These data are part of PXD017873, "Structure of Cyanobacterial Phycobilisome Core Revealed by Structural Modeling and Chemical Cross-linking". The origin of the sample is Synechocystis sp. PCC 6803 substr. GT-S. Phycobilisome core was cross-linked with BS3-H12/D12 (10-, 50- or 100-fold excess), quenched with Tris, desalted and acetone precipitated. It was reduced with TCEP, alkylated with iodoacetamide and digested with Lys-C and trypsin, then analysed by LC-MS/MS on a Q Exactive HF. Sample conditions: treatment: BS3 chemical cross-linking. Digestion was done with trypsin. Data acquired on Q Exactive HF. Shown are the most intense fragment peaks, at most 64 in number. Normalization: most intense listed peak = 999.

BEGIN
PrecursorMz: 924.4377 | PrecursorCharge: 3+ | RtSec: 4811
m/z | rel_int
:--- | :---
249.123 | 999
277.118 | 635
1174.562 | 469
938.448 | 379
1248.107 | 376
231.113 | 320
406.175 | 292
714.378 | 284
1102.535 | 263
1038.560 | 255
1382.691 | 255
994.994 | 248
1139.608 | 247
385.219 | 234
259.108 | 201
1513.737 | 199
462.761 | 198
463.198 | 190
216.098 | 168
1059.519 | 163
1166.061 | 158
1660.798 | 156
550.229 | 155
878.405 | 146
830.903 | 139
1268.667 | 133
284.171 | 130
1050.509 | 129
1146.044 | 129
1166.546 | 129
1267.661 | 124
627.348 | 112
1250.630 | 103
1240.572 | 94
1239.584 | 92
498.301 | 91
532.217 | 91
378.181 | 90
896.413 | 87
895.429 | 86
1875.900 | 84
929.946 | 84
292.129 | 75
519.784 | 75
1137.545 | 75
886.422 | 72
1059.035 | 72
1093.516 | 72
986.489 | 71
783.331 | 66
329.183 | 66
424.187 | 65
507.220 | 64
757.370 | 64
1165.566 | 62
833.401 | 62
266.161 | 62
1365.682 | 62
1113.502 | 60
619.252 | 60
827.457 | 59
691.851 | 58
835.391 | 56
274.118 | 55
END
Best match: EFFGSSQLSQFMDQTNP(+15.99)LAELTHK
Certainty: 0.99
Runners-up: none in contention
Molecular formula: C122H183N31O41S
Bond coverage: 18 of 23
Protein match: DNA-directed RNA polymerase subunit beta (rpoB, P77965)
Observed mass: 2770.291 Da
Peak labels:
* 216.098 = int SQ
* 249.123 = a2
* 259.108 = b2-H2O
* 266.161 = y2-H2O
* 274.118 = int FGS-H2O
* 277.118 = b2
* 284.171 = y2
* 292.129 = int FGS
* 329.183 = int SQL
* 385.219 = y3
* 406.175 = b3-H2O
* 424.187 = b3
* 462.761 = y8^2
* 463.198 = b4-H2O
* 498.301 = y4
* 519.784 = y9^2
* 550.229 = b5-H2O
* 627.348 = y5
* 691.851 = y12^2
* 757.370 = y13^2
* 783.331 = b7
* 830.903 = y14^2
* 878.405 = b8-H2O
* 886.422 = y15-NH3^2
* 896.413 = b8
* 929.946 = y16-NH3^2
* 938.448 = y16^2
* 986.489 = y17-NH3^2
* 994.994 = y17^2
* 1038.560 = y9
* 1050.509 = y18-NH3^2
* 1059.035 = y18^2
* 1102.535 = y19^2
* 1137.545 = y20-NH3^2
* 1139.608 = y10
* 1146.044 = y20^2
* 1165.566 = y21-H2O^2
* 1166.061 = y21-NH3^2
* 1174.562 = y21^2
* 1239.584 = y22-NH3^2
* 1240.572 = b11-H2O
* 1248.107 = y22^2
* 1250.630 = y11-NH3
* 1267.661 = y11
* 1268.667 = y11 M+1
* 1365.682 = y12-NH3
* 1382.691 = y12
* 1513.737 = y13
* 1660.798 = y14
* 1875.900 = y16